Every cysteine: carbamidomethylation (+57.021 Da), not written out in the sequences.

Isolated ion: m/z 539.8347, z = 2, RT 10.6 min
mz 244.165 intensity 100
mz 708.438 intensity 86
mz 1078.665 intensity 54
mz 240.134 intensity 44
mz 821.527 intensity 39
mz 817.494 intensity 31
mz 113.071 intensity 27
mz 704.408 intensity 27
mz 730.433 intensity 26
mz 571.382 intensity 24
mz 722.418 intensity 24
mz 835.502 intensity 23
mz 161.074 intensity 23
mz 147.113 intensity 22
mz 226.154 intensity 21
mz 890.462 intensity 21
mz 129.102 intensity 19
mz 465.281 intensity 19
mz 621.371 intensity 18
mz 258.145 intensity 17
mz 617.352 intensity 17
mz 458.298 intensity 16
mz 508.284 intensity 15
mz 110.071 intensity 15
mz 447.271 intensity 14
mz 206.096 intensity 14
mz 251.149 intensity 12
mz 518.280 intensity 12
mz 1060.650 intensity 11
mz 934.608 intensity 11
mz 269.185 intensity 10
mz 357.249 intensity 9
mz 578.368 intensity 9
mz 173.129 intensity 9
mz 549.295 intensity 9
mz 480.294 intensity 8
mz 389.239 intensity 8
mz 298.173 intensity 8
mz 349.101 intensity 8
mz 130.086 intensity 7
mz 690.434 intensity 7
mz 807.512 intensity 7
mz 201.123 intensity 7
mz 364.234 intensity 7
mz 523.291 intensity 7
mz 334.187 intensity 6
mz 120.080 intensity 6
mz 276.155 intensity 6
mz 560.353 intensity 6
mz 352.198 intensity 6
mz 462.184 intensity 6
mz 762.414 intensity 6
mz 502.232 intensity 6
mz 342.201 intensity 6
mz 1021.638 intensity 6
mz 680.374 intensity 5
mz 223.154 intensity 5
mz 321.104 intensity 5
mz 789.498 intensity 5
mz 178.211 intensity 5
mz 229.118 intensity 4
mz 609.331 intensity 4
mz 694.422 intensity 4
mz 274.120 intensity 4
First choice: GSLLHLTLPK
Match probability: 99%
Alternatives: none
Modified residues: none | Elemental formula: C50H87N13O13 | Calculated monoisotopic mass: 1077.6546 Da | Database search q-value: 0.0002 | Observed mass: 1077.655 Da
Annotation:
imm. H 110.071
y1-H2O 129.102
y1-NH3 130.086
y1 147.113
int. SL-CO 173.129
int. SL 201.123
int. LH-CO 223.154
y2-H2O 226.154
b3-H2O 240.134
y2 244.165
int. LH 251.149
b3 258.145
int. HLT-H2O 334.187
int. HLT 352.198
y3 357.249
int. LLH 364.234
y4 458.298
int. LHLT 465.281
a5 480.294
b5 508.284
y5 571.382
b6 621.371
y6-H2O 690.434
a7 694.422
b7-H2O 704.408
y6 708.438
b7 722.418
a8 807.512
b8-H2O 817.494
y7 821.527
b8 835.502
y8 934.608
y9 1021.638
precursor 1078.665

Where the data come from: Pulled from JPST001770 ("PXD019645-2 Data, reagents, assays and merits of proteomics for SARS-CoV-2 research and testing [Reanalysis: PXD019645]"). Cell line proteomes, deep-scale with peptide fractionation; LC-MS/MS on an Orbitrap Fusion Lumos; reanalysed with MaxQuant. The sample was digested using trypsin. The mass spectrometer used for acquisition was Orbitrap Fusion Lumos.